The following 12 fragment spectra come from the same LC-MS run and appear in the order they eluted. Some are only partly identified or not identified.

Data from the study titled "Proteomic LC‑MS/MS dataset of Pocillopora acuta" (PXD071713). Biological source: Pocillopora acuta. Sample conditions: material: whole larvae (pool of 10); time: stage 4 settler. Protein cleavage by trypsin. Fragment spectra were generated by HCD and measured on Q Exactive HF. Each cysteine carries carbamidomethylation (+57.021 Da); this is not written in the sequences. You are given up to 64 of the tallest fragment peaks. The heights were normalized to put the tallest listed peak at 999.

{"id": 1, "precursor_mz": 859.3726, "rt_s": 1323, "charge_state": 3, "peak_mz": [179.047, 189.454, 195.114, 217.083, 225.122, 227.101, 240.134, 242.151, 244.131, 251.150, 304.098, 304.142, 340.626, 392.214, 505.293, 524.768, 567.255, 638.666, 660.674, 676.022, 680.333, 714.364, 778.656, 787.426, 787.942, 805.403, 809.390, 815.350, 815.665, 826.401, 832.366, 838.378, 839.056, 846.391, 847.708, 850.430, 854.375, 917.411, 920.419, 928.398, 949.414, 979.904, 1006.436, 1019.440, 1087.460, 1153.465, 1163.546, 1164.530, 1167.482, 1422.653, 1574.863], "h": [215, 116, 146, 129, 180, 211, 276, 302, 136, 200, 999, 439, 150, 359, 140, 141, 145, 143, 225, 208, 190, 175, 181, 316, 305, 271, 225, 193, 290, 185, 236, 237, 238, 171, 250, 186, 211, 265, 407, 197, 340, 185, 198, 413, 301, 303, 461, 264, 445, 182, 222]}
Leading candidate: IQCHGSFCYCVDKDGNEISGTK selected as M+1
ID confidence: 0.90
Next best: nothing close
Molecular formula: C106H163N31O38S3
Labelled peaks: b2-NH3 (225.122); b2 (242.151); y4 (392.214); y5 (505.293); y10++ (524.768); y20+++ (778.656); y8 (805.403); y9 (920.419); y19++ (1087.460); b9 (1153.465); y11 (1163.546); y20++ (1167.482); y13 (1422.653)

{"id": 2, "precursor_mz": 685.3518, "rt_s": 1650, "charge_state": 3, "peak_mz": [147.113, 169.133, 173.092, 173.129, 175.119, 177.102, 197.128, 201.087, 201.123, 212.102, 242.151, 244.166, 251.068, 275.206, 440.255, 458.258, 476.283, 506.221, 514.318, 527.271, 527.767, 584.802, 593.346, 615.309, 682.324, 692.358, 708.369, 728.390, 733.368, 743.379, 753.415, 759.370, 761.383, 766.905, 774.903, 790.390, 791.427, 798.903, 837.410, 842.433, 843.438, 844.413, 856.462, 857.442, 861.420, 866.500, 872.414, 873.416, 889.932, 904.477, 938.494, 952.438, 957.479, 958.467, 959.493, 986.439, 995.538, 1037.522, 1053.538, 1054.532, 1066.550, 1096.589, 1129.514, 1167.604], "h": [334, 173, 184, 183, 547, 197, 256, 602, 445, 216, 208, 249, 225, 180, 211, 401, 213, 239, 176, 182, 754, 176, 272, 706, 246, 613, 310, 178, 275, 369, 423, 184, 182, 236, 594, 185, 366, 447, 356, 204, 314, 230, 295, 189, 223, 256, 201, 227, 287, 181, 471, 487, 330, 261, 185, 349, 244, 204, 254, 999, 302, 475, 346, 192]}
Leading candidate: TDKLPGM[+15.9949]QATEIYDSIKK
ID confidence: 0.45
Next best: TDKLP[+15.9949]GMQATEIYDSIKK, 0.30; anything else, 0.25
The fragments leave the site open.
Labelled peaks (best match): y1 (147.113); b3++ (173.092); y2 (275.206); b4-H2O (440.255); b4 (458.258); y6 (753.415); b7 (759.370); y14-CH4SO++ (766.905); y14-NH3++ (790.390); y14++ (798.903); y7 (866.500); b9 (958.467); y8 (995.538); y9 (1096.589)

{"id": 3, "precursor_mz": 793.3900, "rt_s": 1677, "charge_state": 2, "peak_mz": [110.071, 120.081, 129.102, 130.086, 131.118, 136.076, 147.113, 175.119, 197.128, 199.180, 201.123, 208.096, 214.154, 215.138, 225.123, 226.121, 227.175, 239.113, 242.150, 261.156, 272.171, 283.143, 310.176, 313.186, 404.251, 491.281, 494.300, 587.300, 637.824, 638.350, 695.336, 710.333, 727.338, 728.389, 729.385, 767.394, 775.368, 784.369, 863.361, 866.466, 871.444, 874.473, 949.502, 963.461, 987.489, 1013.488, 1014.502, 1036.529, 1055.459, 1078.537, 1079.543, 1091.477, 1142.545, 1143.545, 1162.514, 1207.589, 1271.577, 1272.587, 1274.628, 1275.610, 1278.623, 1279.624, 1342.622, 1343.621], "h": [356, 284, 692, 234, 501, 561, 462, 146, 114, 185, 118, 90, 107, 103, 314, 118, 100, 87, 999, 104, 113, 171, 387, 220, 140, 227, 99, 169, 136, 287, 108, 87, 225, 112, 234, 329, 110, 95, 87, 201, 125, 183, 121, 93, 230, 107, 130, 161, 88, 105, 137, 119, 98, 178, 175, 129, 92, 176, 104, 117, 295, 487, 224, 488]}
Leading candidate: FYTHDQALDAIYK selected as M+1
ID confidence: 0.99
Next best: nothing close
Molecular formula: C74H105N17O22
Labelled peaks: immonium H (110.071); immonium F (120.081); y1-H2O (129.102); y1-NH3 (130.086); immonium Y (136.076); y1 (147.113); a2 (283.143); y2 (310.176); internal QAL (313.186); y4 (494.300); y10++ (587.300); y11++ (637.824); parent-NH3++ (784.369); b7 (863.361); y9 (1036.529); b9 (1091.477); b10 (1162.514); y11 (1274.628); b11 (1275.610)

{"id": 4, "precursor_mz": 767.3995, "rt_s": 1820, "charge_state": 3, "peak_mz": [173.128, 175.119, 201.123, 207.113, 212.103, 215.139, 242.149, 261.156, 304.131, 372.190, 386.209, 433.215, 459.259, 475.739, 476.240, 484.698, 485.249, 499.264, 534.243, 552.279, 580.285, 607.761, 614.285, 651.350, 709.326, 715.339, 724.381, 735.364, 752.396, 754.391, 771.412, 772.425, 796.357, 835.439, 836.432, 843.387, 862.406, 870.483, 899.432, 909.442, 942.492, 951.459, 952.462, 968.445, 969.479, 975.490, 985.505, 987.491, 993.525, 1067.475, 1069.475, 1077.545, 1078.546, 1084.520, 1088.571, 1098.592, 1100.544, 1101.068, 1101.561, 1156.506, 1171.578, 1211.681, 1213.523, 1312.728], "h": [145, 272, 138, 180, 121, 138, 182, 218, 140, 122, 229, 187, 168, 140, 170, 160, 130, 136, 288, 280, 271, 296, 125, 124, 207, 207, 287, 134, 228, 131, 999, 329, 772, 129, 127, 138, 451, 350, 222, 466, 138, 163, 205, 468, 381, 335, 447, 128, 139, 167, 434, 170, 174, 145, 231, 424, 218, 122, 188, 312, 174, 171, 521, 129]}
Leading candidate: VGGTTSDIQQTILDVPENQKR selected as M+1
ID confidence: 0.85
Next best: anything else, 0.15
Molecular formula: C96H163N29O36
Labelled peaks: y1 (175.119); y6++ (386.209); y6-NH3 (754.391); y6 (771.412); y7 (870.483); y16++ (942.492); b10-H2O (969.479); y8 (985.505); b10 (987.491); y9 (1098.592); y20++ (1100.544); y10 (1211.681); y11 (1312.728)

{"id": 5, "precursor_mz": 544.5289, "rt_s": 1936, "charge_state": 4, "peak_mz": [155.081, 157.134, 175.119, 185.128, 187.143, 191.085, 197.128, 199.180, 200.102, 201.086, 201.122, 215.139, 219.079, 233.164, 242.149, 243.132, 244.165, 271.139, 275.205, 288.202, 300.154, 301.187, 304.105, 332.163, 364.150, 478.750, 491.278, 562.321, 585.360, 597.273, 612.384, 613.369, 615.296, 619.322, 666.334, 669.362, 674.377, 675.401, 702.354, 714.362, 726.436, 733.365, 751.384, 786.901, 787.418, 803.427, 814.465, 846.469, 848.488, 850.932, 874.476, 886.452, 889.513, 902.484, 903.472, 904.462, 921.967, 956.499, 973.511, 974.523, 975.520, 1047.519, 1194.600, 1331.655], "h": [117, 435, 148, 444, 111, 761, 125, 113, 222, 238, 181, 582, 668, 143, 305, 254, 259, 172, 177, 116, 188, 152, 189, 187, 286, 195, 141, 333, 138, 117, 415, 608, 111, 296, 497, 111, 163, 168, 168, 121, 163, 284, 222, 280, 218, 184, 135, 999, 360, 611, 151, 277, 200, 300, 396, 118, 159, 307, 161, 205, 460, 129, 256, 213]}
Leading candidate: SMIAAGAAAVHFEDQLASEKK selected as M+1
ID confidence: 0.99
Next best: nothing close
Molecular formula: C94H152N26O31S
Labelled peaks: a2 (191.085); internal AAG (200.102); b2 (219.079); internal AAV (242.149); internal AAGA (271.139); y2 (275.205); b3 (332.163); y4 (491.278); y5 (562.321); y11++ (666.334); y6 (675.401); y13++ (751.384); y14++ (786.901); y16++ (850.932); y17++ (886.452); y18++ (921.967); y9 (1047.519); y10 (1194.600); y11 (1331.655)

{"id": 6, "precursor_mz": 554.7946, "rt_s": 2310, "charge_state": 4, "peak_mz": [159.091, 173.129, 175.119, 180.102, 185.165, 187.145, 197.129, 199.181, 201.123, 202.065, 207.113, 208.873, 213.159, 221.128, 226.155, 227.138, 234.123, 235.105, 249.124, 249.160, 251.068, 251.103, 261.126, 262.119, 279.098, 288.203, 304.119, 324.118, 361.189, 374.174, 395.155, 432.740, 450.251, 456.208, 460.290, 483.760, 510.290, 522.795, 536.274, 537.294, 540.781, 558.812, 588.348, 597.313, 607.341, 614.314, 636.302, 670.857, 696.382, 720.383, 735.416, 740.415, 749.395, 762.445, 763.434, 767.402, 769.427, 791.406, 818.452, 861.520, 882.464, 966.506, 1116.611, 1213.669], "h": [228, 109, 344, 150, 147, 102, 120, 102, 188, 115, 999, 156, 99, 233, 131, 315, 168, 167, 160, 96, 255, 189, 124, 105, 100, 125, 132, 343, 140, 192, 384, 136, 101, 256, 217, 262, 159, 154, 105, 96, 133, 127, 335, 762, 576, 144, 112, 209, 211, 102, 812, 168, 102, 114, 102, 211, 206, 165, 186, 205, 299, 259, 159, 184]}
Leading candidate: NFVTQWVIFNPEHSVNKR selected as M+1
ID confidence: 0.98
Next best: nothing close
Molecular formula: C102H151N29O27
Labelled peaks: immonium W (159.091); y1 (175.119); a2 (234.123); b2 (262.119); b3 (361.189); y8++ (483.760); y9++ (540.781); y10++ (614.314); y11++ (670.857); y6 (740.415); y8 (966.506)

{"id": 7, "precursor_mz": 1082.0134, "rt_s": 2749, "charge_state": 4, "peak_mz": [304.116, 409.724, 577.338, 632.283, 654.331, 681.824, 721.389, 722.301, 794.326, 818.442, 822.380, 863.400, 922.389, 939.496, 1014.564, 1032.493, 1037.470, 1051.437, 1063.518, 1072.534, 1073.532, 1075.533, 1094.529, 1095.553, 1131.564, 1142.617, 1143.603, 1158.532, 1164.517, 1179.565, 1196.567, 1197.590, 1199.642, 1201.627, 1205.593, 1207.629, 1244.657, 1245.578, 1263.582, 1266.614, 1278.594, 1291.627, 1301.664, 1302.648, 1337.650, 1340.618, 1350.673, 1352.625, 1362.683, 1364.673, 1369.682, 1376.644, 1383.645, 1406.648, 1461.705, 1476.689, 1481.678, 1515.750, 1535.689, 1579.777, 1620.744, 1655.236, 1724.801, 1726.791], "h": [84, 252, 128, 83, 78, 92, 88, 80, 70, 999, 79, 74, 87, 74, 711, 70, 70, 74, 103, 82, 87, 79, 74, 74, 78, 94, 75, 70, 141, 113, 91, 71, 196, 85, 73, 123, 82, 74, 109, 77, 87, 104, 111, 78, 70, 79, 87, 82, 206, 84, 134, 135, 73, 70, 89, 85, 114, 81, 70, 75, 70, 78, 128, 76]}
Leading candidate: MLDNGDGTFDCLFVPEDEGRHDVEVLYGGAPVPGSPFSVK selected as M+2
ID confidence: 0.55
Next best: MLDN[+0.9840]GDGTFDCLFVPEDEGRHDVEVLYGGAPVPGSPFSVK selected as M+1, 0.05; anything else, 0.40
A deamidated peptide is hard to tell from a heavier isotope of the unmodified one.
Labelled peaks (best match): y8++ (409.724); y5 (577.338); y7 (721.389); y8 (818.442); y10 (1014.564); y12 (1142.617); y13 (1199.642); y14 (1362.683); y26++ (1369.682); b30++ (1655.236)

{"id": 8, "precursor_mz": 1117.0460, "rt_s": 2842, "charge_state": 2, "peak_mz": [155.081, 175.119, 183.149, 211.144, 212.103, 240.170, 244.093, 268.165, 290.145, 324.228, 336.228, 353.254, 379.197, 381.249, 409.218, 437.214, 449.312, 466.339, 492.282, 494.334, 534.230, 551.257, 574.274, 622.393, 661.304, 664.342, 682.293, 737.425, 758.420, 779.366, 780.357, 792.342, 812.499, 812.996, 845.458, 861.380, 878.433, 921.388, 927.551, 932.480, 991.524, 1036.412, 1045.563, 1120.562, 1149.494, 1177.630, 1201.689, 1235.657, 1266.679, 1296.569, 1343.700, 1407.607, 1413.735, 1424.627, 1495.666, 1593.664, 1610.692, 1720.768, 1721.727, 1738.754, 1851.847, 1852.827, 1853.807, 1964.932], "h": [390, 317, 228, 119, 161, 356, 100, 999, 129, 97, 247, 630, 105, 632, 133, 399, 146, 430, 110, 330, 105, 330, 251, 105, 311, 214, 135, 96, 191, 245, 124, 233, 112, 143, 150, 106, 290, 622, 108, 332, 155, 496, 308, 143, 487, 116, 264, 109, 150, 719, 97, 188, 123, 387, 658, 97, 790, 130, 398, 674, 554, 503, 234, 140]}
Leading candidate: GPILLQDAQFLDEMSHFDR selected as M+1
ID confidence: 0.99
Next best: nothing close
Molecular formula: C99H150N26O31S
Labelled peaks: b2 (155.081); y1 (175.119); internal PI-CO (183.149); internal PI (211.144); a3 (240.170); internal QD (244.093); b3 (268.165); y2 (290.145); internal PIL (324.228); a4 (353.254); b4 (381.249); y3 (437.214); a5 (466.339); b5 (494.334); y4 (574.274); b6 (622.393); y5 (661.304); b7 (737.425); y6 (792.342); y7 (921.388); y8 (1036.412); y9 (1149.494); y10 (1296.569); y11-NH3 (1407.607); y11 (1424.627); y12 (1495.666); y13-NH3 (1593.664); y13 (1610.692); y14-NH3 (1721.727); y14 (1738.754); y15 (1851.847); y16 (1964.932)

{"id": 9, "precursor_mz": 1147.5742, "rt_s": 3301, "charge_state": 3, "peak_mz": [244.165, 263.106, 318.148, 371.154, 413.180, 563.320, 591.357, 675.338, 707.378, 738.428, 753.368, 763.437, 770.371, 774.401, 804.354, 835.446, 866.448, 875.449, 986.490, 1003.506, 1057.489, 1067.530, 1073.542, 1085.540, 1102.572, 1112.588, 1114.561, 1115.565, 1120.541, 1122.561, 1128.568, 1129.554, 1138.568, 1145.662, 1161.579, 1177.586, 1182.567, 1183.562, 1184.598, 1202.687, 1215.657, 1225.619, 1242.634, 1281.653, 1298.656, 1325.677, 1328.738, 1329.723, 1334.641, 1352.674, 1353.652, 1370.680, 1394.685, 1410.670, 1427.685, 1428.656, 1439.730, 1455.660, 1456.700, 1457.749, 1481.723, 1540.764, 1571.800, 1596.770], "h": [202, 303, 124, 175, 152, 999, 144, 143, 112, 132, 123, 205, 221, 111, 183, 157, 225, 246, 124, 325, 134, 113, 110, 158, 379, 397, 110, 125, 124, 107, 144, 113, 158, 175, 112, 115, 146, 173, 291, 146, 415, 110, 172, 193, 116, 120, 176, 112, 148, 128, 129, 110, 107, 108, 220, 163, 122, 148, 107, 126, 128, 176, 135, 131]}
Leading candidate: YFQSINIPLFELYGM[+15.9949]SESTGPATISIPGYVK selected as M+2
ID confidence: 0.55
Next best: anything else, 0.45
Labelled peaks: y5 (563.320); b6 (753.368); y7 (763.437); b7 (866.448); y11 (1145.662); y12 (1202.687); b11 (1352.674)

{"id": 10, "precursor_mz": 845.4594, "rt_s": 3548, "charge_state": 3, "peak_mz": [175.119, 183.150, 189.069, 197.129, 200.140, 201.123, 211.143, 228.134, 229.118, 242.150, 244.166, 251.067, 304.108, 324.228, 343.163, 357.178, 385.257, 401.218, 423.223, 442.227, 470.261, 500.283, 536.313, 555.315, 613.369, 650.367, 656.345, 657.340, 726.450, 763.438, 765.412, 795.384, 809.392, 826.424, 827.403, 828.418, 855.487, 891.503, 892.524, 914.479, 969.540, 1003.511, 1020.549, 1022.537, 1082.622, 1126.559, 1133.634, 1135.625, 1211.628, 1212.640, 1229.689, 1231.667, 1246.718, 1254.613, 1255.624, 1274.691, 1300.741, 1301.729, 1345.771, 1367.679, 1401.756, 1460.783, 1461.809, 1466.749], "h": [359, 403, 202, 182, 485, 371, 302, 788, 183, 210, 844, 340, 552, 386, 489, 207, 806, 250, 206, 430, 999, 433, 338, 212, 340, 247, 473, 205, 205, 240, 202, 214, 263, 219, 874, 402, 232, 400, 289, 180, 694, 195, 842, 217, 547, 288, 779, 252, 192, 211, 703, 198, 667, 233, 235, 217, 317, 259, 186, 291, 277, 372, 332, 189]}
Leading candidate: ETPILLPFGVVLQDQNLWPEPK selected as M+1
ID confidence: 0.90
Next best: nothing close
Molecular formula: C120H185N27O33
Labelled peaks: y2 (244.166); b4-H2O (423.223); y4 (470.261); b5-H2O (536.313); y5 (656.345); y9 (1126.559); y10 (1254.613); y10 isotope (1255.624); y11 (1367.679); y12 (1466.749)

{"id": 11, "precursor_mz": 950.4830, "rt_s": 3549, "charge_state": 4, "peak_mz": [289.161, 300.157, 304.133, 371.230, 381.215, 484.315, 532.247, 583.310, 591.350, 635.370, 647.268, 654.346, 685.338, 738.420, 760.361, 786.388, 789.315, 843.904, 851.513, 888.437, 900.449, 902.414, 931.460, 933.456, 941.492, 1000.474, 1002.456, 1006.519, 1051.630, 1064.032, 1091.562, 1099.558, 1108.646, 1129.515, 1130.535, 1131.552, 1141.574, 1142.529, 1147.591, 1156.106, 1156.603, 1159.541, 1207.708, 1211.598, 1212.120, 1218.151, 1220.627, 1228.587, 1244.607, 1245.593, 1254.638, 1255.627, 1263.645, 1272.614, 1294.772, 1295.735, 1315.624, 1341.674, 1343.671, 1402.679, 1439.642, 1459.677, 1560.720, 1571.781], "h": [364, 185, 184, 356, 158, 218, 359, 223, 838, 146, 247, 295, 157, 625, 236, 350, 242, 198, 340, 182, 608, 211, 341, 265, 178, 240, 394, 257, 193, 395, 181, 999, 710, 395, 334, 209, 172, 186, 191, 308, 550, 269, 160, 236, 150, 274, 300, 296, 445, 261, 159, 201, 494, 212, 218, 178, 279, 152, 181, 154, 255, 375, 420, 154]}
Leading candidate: GTVLLDM[+15.9949]NANNLSQIADLVLDDLVNKNQLDQDNR selected as M+1
ID confidence: 0.98
Next best: nothing close
Molecular formula: C158H265N47O59S
Labelled peaks: y2 (289.161); internal IAD (300.157); b4 (371.230); b5 (484.315); y4 (532.247); y5 (647.268); y6 (760.361); y13++ (786.388); y14++ (843.904); y15++ (900.449); b9 (931.460); y8 (1002.456); y17++ (1006.519); y18++ (1064.032); y19++ (1099.558); y9 (1130.535); a11 (1131.552); b11-NH3 (1142.529); y20-NH3++ (1147.591); y20++ (1156.106); y20++ isotope (1156.603); b11 (1159.541); y21-NH3++ (1211.598); y10 (1244.607); b12-H2O (1254.638); y22++ (1263.645); b12 (1272.614); y11 (1343.671); y13 (1571.781)

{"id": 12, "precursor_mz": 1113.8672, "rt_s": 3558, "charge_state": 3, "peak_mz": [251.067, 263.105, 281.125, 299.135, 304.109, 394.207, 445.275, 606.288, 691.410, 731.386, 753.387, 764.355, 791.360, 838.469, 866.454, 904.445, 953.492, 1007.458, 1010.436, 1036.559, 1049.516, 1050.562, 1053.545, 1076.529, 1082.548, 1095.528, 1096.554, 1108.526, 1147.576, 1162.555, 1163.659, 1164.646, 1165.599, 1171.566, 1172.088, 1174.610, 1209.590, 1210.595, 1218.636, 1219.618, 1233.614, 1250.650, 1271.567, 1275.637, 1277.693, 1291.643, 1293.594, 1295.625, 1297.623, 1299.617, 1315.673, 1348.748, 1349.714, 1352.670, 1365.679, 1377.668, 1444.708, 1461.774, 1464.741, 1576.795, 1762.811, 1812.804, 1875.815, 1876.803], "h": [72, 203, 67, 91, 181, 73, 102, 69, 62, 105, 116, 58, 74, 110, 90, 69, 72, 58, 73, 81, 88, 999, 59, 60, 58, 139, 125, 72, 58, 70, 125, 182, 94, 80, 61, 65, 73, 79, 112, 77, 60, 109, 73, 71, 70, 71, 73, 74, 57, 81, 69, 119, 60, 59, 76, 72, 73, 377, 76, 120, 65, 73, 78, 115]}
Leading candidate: GKADSGTFMDM[+15.9949]LSSFGIN[+0.9840]PNSLPDFFVNALK selected as M+2
ID confidence: 0.80
Next best: GKADSGTFMDM[+15.9949]LSSFGINPNSLPDFFVNALK selected as M+3, 0.05
A deamidated peptide is hard to tell from a heavier isotope of the unmodified one.
Labelled peaks (best match): internal PNS-H2O (281.125); internal PNS (299.135); y4 (445.275); internal PDFFV (606.288); y6 (691.410); y13++ (731.386); b8 (764.355); y7 (838.469); y8 (953.492); b10 (1010.436); y9 (1050.562); y20-NH3++ (1082.548); y10 (1163.659); y13 (1461.774); y14 (1576.795); b18-CH4SO (1812.804); b18 (1876.803)